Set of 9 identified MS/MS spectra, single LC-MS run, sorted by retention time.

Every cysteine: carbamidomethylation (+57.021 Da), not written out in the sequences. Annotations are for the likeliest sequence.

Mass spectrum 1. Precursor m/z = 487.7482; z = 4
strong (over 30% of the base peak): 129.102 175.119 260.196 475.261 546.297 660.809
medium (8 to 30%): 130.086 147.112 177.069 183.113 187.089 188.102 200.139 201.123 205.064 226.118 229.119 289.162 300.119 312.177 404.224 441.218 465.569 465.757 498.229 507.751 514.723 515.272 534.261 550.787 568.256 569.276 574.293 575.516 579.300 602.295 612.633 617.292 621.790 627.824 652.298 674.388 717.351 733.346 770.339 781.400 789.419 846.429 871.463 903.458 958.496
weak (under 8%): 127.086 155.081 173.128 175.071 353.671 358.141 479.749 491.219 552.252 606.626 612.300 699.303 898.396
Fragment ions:
- y1, 175.119
- a2, 201.123
- b2, 229.119
- y4, 404.224
- y5, 475.261
- y10-NH3++, 507.751
- y6, 546.297
- y18+++, 612.300
- y12++, 617.292
- y13-NH3++, 652.298
- y13++, 660.809
- y7, 674.388
- y14++, 717.351
- y15++, 781.400
- y8, 789.419
- y9, 903.458
Top hit: LDSAKLSSDQNDKAASAAR (99%)
Precursor mass error: -1.1 ppm
Cleavages seen: 13 of 18
Organism: Homo sapiens

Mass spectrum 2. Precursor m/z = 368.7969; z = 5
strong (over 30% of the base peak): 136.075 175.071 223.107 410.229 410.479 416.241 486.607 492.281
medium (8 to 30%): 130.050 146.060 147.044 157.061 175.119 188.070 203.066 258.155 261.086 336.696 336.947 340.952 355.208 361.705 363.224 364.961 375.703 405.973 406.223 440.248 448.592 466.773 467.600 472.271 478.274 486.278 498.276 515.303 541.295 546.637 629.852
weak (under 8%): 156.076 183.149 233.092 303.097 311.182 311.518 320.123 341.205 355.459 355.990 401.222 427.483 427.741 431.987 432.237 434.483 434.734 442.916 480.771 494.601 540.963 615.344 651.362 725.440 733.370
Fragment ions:
- immonium Y, 136.075
- a2, 175.071
- y1, 175.119
- b2, 203.066
- y4++, 258.155
- y6++, 363.224
- y3-NH3, 401.222
- y7++, 427.741
- y13+++, 492.281
- y4-NH3, 498.276
- y4, 515.303
- y14+++, 546.637
- y6, 725.440
Top hit: DSYGGPPRREPLPSRR (90%)
Precursor mass error: -1.0 ppm
Cleavages seen: 6 of 15

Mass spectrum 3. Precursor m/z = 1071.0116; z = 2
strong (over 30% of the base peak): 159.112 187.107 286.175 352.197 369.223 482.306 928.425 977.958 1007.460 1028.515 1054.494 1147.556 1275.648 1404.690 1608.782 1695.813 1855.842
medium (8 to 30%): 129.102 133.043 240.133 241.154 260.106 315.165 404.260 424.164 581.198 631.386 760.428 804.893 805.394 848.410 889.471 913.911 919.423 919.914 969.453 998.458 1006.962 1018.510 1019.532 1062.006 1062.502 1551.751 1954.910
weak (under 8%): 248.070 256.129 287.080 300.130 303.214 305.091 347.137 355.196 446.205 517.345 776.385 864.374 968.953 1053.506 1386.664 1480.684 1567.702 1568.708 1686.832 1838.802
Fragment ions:
- y1-H2O, 129.102
- immonium C(cam), 133.043
- a2, 159.112
- b2, 187.107
- internal CS, 248.070
- internal VC, 260.106
- b3, 286.175
- internal CSG-H2O, 287.080
- y2, 303.214
- internal CSG, 305.091
- internal VCS, 347.137
- y3, 404.260
- b4, 446.205
- y4, 517.345
- y5, 631.386
- y6, 760.428
- y12++, 776.385
- y13++, 804.893
- y13++ M+1, 805.394
- y14++, 848.410
- y7, 889.471
- y15-H2O++, 919.423
- b16++, 919.914
- y15++, 928.425
- y16-H2O++, 968.953
- y16-NH3++, 969.453
- y16++, 977.958
- y8, 1018.510
- p-H2O++, 1062.006
- p-NH3++, 1062.502
- y9, 1147.556
- y10, 1275.648
- y11, 1404.690
- y12, 1551.751
- y13, 1608.782
- y14, 1695.813
- b16, 1838.802
- y15, 1855.842
- y16, 1954.910
Top hit: SVVCSGFEKEEEENLTRK (99%)
Precursor mass error: -0.9 ppm
Cleavages seen: 15 of 17
Organism: Homo sapiens

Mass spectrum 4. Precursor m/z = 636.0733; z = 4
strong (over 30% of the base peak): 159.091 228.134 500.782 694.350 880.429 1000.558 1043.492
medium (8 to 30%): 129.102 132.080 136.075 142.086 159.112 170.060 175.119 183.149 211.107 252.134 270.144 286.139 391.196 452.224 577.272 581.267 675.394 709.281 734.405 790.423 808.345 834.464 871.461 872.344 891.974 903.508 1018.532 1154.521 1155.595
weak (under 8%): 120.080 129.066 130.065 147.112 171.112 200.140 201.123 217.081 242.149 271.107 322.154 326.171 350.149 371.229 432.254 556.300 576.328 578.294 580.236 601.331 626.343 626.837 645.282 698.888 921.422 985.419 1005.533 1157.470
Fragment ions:
- immonium F, 120.080
- y1-H2O, 129.102
- y1, 147.112
- immonium W, 159.091
- y3, 432.254
- y9++, 578.294
- y11++, 698.888
- y12++, 734.405
- y14++, 834.464
- y7, 871.461
- y15++, 891.974
- y17++, 1005.533
- y8, 1018.532
- y9, 1155.595
Top hit: WTDENIDTVALKHFPNIDREK (99%)
Precursor mass error: -0.7 ppm
Cleavages seen: 10 of 20
Organism: Homo sapiens

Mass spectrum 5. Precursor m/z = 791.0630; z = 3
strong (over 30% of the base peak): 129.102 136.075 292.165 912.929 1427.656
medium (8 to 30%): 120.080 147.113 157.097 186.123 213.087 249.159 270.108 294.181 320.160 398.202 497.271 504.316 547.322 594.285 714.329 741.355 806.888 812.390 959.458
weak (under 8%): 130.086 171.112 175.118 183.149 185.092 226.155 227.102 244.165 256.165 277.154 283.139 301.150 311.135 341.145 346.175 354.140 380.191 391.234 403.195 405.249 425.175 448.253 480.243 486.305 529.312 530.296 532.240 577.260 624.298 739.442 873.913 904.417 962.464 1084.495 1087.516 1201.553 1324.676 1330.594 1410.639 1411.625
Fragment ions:
- immonium F, 120.080
- a1, 129.102
- y1-NH3, 130.086
- immonium Y, 136.075
- y1, 147.113
- b1, 157.097
- internal PD-CO, 185.092
- internal GK, 186.123
- internal PD, 213.087
- internal KP, 226.155
- internal PE, 227.102
- internal PDG, 270.108
- y2-NH3, 277.154
- a2, 292.165
- y2, 294.181
- internal DGK, 301.150
- b2, 320.160
- internal PEN, 341.145
- internal YKV, 391.234
- internal PDGK, 398.202
- b3, 448.253
- y4, 480.243
- b4-H2O, 529.312
- b4-NH3, 530.296
- b4, 547.322
- y5-NH3, 577.260
- y5, 594.285
- internal PDGKPE, 624.298
- y12++, 714.329
- y6, 741.355
- y14++, 806.888
- y7, 812.390
- y16-NH3++, 904.417
- y16++, 912.929
- y8, 959.458
- y17++, 962.464
- y9, 1087.516
- y10, 1201.553
- y11, 1330.594
- y12-NH3, 1410.639
- y12, 1427.656
Top hit: [Carbamyl]-LYKVPDGKPENQFAFNGEFK (99%)
Precursor mass error: +1.1 ppm
Cleavages seen: 16 of 19
Organism: Homo sapiens

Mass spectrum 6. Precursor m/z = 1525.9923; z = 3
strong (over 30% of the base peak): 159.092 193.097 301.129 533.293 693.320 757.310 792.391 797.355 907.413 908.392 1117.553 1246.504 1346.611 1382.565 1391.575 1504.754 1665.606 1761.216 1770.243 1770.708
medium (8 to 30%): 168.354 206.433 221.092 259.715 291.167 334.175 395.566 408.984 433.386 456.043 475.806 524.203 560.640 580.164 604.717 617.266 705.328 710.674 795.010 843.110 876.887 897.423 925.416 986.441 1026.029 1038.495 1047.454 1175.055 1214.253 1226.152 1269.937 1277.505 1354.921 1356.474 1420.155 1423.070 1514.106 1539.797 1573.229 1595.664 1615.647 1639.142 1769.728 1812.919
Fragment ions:
- immonium W, 159.092
- a2, 193.097
- b2, 221.092
- y3, 291.167
- internal WN, 301.129
- b3, 334.175
- y5, 533.293
- b5-NH3, 617.266
- y6, 693.320
- internal PQTWED, 757.310
- y7, 792.391
- b6, 797.355
- a8, 897.423
- y8, 907.413
- b8-NH3, 908.392
- b8, 925.416
- b9, 1038.495
- y10, 1117.553
- y12, 1346.611
- y25-H2O++, 1382.565
- y25++, 1391.575
- b28++, 1615.647
- y31-NH3++, 1761.216
- y31++, 1769.728
- b31-NH3++, 1770.243
Top hit: GYIWNYGAIPQTWEDPGHNDKHTGCCGDNDPIDVCEIGSK (90%)
Precursor mass error: -0.9 ppm
Cleavages seen: 13 of 39
Organism: Homo sapiens

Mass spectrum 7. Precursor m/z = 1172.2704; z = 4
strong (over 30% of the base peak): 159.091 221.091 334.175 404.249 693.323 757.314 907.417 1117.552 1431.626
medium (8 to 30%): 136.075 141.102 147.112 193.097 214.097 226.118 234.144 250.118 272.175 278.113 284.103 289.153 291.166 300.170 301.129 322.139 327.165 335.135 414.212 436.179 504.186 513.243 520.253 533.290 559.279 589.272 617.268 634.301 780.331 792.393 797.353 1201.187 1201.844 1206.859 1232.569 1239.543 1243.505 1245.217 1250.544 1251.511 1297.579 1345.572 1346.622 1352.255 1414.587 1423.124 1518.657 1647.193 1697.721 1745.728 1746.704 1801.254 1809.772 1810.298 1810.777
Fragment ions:
- immonium Y, 136.075
- y1, 147.112
- immonium W, 159.091
- a2, 193.097
- b2, 221.091
- internal PQ, 226.118
- y2, 234.144
- internal NY-CO, 250.118
- internal IW-CO, 272.175
- internal NY, 278.113
- y3, 291.166
- internal IW, 300.170
- internal WN, 301.129
- internal YGT, 322.139
- internal PQT, 327.165
- b3, 334.175
- internal NYG, 335.135
- y4, 404.249
- internal IWN, 414.212
- internal NYGT, 436.179
- internal PQTW, 513.243
- b4, 520.253
- y5, 533.290
- y10++, 559.279
- b5-NH3, 617.268
- b5, 634.301
- y6, 693.323
- internal PQTWED, 757.314
- b6-NH3, 780.331
- y7, 792.393
- b6, 797.353
- y8, 907.417
- y10, 1117.552
- y31+++, 1206.859
- y11, 1232.569
- y12, 1346.622
- y25-NH3++, 1423.124
- y25++, 1431.626
- y14, 1518.657
- y31++, 1809.772
Top hit: GYIWNYGTLPQTWEDPHEKDKSTNCFGDNDPIDVCEIGSK (90%)
Precursor mass error: -4.8 ppm
Cleavages seen: 19 of 39
Organism: Homo sapiens

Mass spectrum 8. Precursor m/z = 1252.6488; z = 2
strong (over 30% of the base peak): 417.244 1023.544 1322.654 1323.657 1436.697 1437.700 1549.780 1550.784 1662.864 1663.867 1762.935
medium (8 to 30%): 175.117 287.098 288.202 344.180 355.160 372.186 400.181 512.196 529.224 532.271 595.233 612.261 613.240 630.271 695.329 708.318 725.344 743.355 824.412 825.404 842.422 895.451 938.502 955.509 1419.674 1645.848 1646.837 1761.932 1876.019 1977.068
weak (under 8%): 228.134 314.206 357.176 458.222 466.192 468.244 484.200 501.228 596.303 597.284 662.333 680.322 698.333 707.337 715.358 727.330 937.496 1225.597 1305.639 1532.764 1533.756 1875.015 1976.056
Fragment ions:
- y1, 175.117
- internal NL, 228.134
- b3, 287.098
- y2, 288.202
- internal TLV, 314.206
- internal LET, 344.180
- internal NLE, 357.176
- a4, 372.186
- b4, 400.181
- y3, 417.244
- internal NLET, 458.222
- a5, 501.228
- b5-NH3, 512.196
- b5, 529.224
- y4, 532.271
- b6-H2O, 612.261
- b6-NH3, 613.240
- b6, 630.271
- y5, 695.329
- a7, 715.358
- b7-H2O, 725.344
- b7, 743.355
- b8-H2O, 824.412
- b8-NH3, 825.404
- b8, 842.422
- y7, 895.451
- b9-H2O, 937.496
- b9, 955.509
- y8, 1023.544
- y10, 1225.597
- y11-NH3, 1305.639
- y11, 1322.654
- y11 M+1, 1323.657
- y12-NH3, 1419.674
- y12, 1436.697
- y12 M+1, 1437.700
- y13-NH3, 1532.764
- y13-NH3 M+1, 1533.756
- y13, 1549.780
- y13 M+1, 1550.784
- y14-NH3, 1645.848
- y14, 1662.864
- y14 M+1, 1663.867
- y15, 1761.932
- y15 M+1, 1762.935
- y16, 1875.015
- y17, 1976.056
Top hit: GDNLETLVLLNPSDKSLYDELR (99%)
Precursor mass error: +1.0 ppm
Cleavages seen: 17 of 21
Organism: Homo sapiens

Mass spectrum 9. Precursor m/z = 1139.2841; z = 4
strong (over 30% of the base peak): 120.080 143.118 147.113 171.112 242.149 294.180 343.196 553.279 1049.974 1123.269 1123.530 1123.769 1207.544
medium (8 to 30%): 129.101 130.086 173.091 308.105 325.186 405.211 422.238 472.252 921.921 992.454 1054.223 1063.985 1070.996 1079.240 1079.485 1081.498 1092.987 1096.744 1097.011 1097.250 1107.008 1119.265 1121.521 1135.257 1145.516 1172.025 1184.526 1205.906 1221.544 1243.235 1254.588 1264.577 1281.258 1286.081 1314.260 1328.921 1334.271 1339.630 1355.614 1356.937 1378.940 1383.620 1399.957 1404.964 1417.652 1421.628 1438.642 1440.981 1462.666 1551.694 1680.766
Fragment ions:
- immonium F, 120.080
- y1-H2O, 129.101
- y1-NH3, 130.086
- a2, 143.118
- y1, 147.113
- b2, 171.112
- internal AT, 173.091
- b3, 242.149
- y2, 294.180
- internal FC, 308.105
- b4-H2O, 325.186
- b4, 343.196
- y3-NH3, 405.211
- y3, 422.238
- b5-H2O, 472.252
- y4, 553.279
- y14++, 921.921
- b17++, 992.454
- b18++, 1049.974
- y17++, 1070.996
- y36++++, 1096.744
- b10, 1121.521
- p-CH4SO++++, 1123.269
- y19++, 1172.025
- b21++, 1207.544
- y31+++, 1264.577
- y21++, 1286.081
- y10, 1339.630
- y33+++, 1355.614
Top hit: GLATFCLDKDALRDEYDDLSDLNAVQM[Oxidation]ESVREWEMQFK (90%)
Precursor mass error: +5.4 ppm
Cleavages seen: 16 of 37
Organism: Homo sapiens

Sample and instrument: The sample was sourced from Homo sapiens. Experimental condition: clinical group: histologically normal; time: fetal; material: testis; extract: basic reversed-phase peptide fractionation; method: basic reversed-phase fractionation, LTQ Orbitrap Elite; fraction: 10. The enzyme used for digestion was trypsin. The method of fragmentation was HCD.